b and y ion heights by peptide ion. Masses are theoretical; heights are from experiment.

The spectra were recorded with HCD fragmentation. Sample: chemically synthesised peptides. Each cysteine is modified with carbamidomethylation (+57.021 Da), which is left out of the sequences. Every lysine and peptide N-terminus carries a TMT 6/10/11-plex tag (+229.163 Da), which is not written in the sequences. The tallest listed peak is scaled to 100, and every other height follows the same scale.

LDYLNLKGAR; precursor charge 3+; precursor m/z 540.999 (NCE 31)
175.119	48	y(1)
246.156	2	y(2)
303.178	5	y(3)
343.254	11	b(1)
387.263	6	y(5)++
444.285	5	y(6)++
458.281	72	b(2)
500.827	5	y(7)++
582.359	100	y(8)++
621.345	19	b(3)
639.872	15	y(9)++
659.910	22	b(7)++
688.421	12	b(8)++
723.940	35	b(9)++
848.472	9	b(5)
887.562	1	y(6)
961.556	1	b(6)

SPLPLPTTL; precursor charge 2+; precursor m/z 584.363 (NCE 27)
132.102	2	y(1)
233.150	14	y(2)
334.197	2	y(3)
431.250	38	y(4)
527.339	19	b(3)
641.387	3	y(6)
737.476	100	b(5)
935.576	8	b(7)

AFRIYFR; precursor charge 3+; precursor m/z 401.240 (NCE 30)
175.119	60	y(1)
243.129	7	y(3)++
299.671	3	y(4)++
301.207	38	b(1)
302.692	59	b(3)++
322.187	39	y(2)
359.234	13	b(4)++
377.722	5	y(5)++
440.766	44	b(5)++
448.276	38	b(2)
451.256	15	y(6)++
485.251	100	y(3)
514.300	30	b(6)++
598.335	60	y(4)
880.524	2	b(5)

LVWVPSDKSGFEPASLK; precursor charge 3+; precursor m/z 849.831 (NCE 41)
343.254	100	b(1)
376.276	25	y(1)
442.323	83	b(2)
489.360	8	y(2)
576.392	12	y(3)
628.402	34	b(3)
647.429	4	y(4)
727.470	9	b(4)
744.482	21	y(5)
761.456	2	y(10)++
873.524	2	y(6)
902.506	2	b(12)++
911.012	2	y(13)++
1020.593	1	y(7)
1026.582	1	b(7)
1164.646	2	y(9)

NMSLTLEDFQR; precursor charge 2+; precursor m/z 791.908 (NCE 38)
175.119	47	y(1)
303.178	7	y(2)
344.213	47	b(1)
450.246	100	y(3)
475.254	25	b(2)
562.286	33	b(3)
565.273	19	y(4)
675.370	27	b(4)
694.315	4	y(5)
776.417	36	b(5)
807.400	6	y(6)
889.501	11	b(6)
908.447	10	y(7)
1018.544	10	b(7)
1021.531	7	y(8)
1108.563	14	y(9)
1133.571	33	b(8)
1239.604	13	y(10)
1280.639	4	b(9)
1408.698	7	b(10)

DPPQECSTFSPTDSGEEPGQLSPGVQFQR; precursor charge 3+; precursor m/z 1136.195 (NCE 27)
175.119	6	y(1)
303.178	6	y(2)
345.197	24	b(1)
416.227	4	y(7)++
442.250	1	b(2)
450.246	12	y(3)
459.743	1	y(8)++
578.305	23	y(4)
580.315	1	y(10)++
657.352	54	y(12)++
667.361	7	b(4)
677.373	2	y(5)
721.873	3	y(13)++
734.394	4	y(6)
796.404	10	b(5)
831.447	100	y(7)
918.479	52	y(8)
956.435	6	b(6)
1014.985	8	y(19)++
1031.563	19	y(9)
1043.467	6	b(7)
1058.501	2	y(20)++
1144.514	9	b(8)
1159.622	2	y(10)
1216.643	3	y(11)
1291.583	21	b(9)
1313.696	29	y(12)
1378.615	21	b(10)
1442.739	4	y(13)
1576.715	2	b(12)
1628.803	1	y(15)
1691.742	2	b(13)
1778.774	1	b(14)

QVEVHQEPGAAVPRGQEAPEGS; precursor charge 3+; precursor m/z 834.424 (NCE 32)
106.050	1	y(1)
163.071	1	y(2)
292.114	1	y(3)
358.229	3	b(1)
389.167	26	y(4)
411.737	33	b(5)++
457.297	3	b(2)
460.204	4	y(5)
475.766	53	b(6)++
540.288	100	b(7)++
586.340	27	b(3)
588.814	6	b(8)++
617.325	7	b(9)++
652.843	10	b(10)++
685.408	37	b(4)
688.362	15	b(11)++
711.852	7	y(15)++
737.896	7	b(12)++
822.467	21	b(5)
864.473	1	b(14)++
908.932	2	y(18)++
950.526	5	b(6)
957.013	1	b(16)++
1021.534	8	b(17)++
1027.480	18	y(10)
1057.053	15	b(18)++
1079.568	12	b(7)
1126.549	4	y(11)
1197.586	6	y(12)
1268.623	2	y(13)
1325.644	4	y(14)
1422.697	25	y(15)
1551.740	3	y(16)

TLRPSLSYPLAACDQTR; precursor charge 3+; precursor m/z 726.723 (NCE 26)
175.119	25	y(1)
276.167	5	y(2)
300.705	16	b(3)++
331.218	6	b(1)
340.145	2	y(5)++
349.232	2	b(4)++
375.664	1	y(6)++
392.748	6	b(5)++
404.225	66	y(3)
444.302	6	b(2)
449.290	6	b(6)++
467.724	1	y(8)++
492.806	28	b(7)++
516.251	27	y(9)++
519.252	9	y(4)
574.337	55	b(8)++
597.782	4	y(10)++
600.403	4	b(3)
622.864	40	b(9)++
679.283	18	y(5)
679.406	55	b(10)++
714.924	53	b(11)++
750.320	39	y(6)
750.443	26	b(12)++
821.357	73	y(7)
830.458	6	b(13)++
867.933	1	y(15)++
887.972	54	b(14)++
897.572	2	b(6)
924.475	4	y(16)++
934.441	37	y(8)
952.001	6	b(15)++
984.604	17	b(7)
1002.525	11	b(16)++
1031.494	100	y(9)
1147.667	28	b(8)
1194.557	11	y(10)
1281.589	12	y(11)
1357.804	4	b(10)
1394.673	2	y(12)
1428.841	3	b(11)
1499.878	2	b(12)
1578.758	11	y(14)

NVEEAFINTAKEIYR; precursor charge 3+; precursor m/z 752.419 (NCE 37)
175.119	86	y(1)
338.182	17	y(2)
344.213	58	b(1)
443.282	33	b(2)
451.266	35	y(3)
469.287	6	y(5)++
504.806	11	y(6)++
555.329	12	y(7)++
572.324	42	b(3)
580.309	14	y(4)
612.351	21	y(8)++
668.893	19	y(9)++
701.367	66	b(4)
742.427	15	y(10)++
772.404	100	b(5)
777.946	37	y(11)++
838.475	16	b(11)++
842.467	21	y(12)++
902.996	33	b(12)++
906.988	25	y(13)++
919.472	69	b(6)
937.567	9	y(5)
956.523	18	y(14)++
959.538	21	b(13)++
1008.604	8	y(6)
1032.556	19	b(7)
1041.070	31	b(14)++
1109.652	11	y(7)
1146.599	5	b(8)
1223.695	23	y(8)
1336.779	7	y(9)
1483.847	6	y(10)
1554.884	3	y(11)

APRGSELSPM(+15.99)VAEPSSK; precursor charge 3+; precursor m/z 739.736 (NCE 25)
275.674	1	y(3)++
301.207	3	b(1)
324.200	22	y(4)++
376.276	3	y(1)
388.721	2	y(5)++
414.232	5	b(6)++
463.308	3	y(2)
470.774	2	b(7)++
514.290	7	b(8)++
550.340	4	y(3)
595.818	19	y(9)++
636.334	13	b(10)++
639.334	2	y(10)++
647.393	79	y(4)
685.869	25	b(11)++
721.387	31	b(12)++
776.435	15	y(5)
785.908	100	b(13)++
834.435	2	b(14)++
847.472	14	y(6)
877.951	2	b(15)++
940.541	1	b(7)
946.541	3	y(7)
959.001	3	y(16)++
1027.573	9	b(8)
1271.661	1	b(10)
1441.767	1	b(12)

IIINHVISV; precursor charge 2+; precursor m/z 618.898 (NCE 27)
205.118	2	y(2)
318.202	3	y(3)
410.766	78	b(5)++
460.300	100	b(6)++
516.842	64	b(7)++
560.358	18	b(8)++
683.465	9	b(4)
820.524	6	b(5)
919.593	3	b(6)